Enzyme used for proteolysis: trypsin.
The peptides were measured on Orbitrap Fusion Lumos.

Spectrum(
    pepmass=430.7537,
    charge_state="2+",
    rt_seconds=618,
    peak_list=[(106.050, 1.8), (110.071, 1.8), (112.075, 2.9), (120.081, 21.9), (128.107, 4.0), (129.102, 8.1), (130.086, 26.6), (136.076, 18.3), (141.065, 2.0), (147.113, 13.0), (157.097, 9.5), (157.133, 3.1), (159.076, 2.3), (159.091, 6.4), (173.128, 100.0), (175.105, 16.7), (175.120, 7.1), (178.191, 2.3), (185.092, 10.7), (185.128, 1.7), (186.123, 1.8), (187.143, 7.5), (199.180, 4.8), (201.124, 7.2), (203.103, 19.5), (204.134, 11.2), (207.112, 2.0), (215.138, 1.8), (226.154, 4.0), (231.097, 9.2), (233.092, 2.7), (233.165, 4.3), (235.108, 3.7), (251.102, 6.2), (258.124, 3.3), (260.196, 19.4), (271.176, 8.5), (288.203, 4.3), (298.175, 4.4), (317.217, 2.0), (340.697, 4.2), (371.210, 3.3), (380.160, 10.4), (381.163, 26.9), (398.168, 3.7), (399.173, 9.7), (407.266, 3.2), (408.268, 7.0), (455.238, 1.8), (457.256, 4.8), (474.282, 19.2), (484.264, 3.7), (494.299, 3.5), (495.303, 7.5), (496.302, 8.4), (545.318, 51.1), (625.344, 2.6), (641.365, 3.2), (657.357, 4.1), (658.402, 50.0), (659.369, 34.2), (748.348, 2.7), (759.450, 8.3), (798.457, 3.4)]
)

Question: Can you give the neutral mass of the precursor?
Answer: Take the m/z, subtract 1.00728, multiply what remains by 2, and you get 859.493 Da.

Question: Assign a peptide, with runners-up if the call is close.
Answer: TTLAWLR
Chance of being right: 99%

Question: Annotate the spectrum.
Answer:
  159.091 Imm-W
  175.105 a2
  175.120 y1
  185.092 b2-H2O
  203.103 b2
  271.176 y2-NH3
  288.203 y2
  298.175 b3-H2O
  371.210 LAW internal
  457.256 y3-NH3
  474.282 y3
  545.318 y4
  658.402 y5
  759.450 y6

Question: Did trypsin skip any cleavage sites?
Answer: Zero.

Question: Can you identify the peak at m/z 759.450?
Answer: The ion at m/z 759.450 is y6, corresponding to the last 6 residues (TLAWLR), charge 1+.

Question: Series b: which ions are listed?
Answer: b2.